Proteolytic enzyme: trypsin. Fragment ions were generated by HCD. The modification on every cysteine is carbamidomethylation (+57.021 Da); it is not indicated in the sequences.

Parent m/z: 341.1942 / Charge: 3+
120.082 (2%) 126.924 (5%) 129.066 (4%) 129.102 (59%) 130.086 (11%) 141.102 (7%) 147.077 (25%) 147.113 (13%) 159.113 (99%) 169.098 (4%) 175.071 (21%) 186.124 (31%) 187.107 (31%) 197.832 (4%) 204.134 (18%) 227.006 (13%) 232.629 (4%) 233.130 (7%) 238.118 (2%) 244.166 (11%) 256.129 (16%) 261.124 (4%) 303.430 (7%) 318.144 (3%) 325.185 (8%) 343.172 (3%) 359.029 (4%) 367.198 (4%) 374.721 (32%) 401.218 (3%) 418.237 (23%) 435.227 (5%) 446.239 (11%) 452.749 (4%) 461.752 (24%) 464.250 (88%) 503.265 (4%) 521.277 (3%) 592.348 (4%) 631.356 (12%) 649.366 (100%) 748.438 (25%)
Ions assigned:
147.113,y1+ +K
204.134,y2+ +G
367.198,y3+ +Y
464.250,y4+ +P
232.629,y4++
592.348,y5+ +K
649.366,y6+ +G
325.185,y6++
748.438,y7+ +V
374.721,y7++
418.237,y8++ +S
461.752,y9++ +S
187.107,b2+ +VS
129.102,y1-H2O+
130.086,y1-NH3+
186.124,y2-H2O+
446.239,y4-H2O+
452.749,y9-H2O++
169.098,b2-H2O+
256.129,b3-H2O+
159.113,a2+
147.077,internal-SS-CO
175.071,internal-SS
233.130,internal-PY-CO
261.124,internal-PY
318.144,internal-PYG
Peptide candidates:
1. VSSVGKPYGK: 99%
Chemical formula: C46H76N12O14 | Monoisotopic mass: 1020.5604 Da | Intensity explained: 88% | Protein: Filamin-A (Flna, A0A2B4S6V6) | Protein positions: 2040-2049 | Cleavage: one end was not made by the enzyme